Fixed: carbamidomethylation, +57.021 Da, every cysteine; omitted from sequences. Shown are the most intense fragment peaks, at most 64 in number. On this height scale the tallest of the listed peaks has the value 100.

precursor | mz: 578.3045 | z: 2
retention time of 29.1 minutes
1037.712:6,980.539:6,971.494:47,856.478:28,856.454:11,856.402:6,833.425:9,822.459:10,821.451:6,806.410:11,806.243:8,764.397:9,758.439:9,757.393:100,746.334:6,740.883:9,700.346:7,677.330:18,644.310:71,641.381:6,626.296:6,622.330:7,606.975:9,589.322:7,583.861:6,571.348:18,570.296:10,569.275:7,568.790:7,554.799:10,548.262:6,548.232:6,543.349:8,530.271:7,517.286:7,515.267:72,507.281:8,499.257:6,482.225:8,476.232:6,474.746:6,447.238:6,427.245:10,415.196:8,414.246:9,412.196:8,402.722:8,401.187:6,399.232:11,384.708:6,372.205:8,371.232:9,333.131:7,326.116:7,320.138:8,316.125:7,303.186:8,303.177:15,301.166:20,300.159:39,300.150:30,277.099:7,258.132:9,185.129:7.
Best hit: ALDVIEPDQR
Estimated confidence: almost certain
Calculated mass: 1154.5932 Da
Mass error: +1.1 ppm
Peak labels: b_2 at 185.129, b_3 at 300.159, y_2 at 303.177, a_4 at 371.232, b_4 at 399.232, y_3-NH3 at 401.187, y_4 at 515.267, y_5-H2O at 626.296, y_5 at 644.310, y_6 at 757.393, y_7 at 856.454, y_8 at 971.494

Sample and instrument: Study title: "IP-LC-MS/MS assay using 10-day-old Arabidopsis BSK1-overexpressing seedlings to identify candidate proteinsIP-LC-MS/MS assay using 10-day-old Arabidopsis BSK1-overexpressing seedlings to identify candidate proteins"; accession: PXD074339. The sample derives from Arabidopsis thaliana. Sample details: material: seedlings; time: 10 days; extract: anti-GFP immunoprecipitation. Proteins were proteolysed with trypsin. Measured on timsTOF Pro (CID).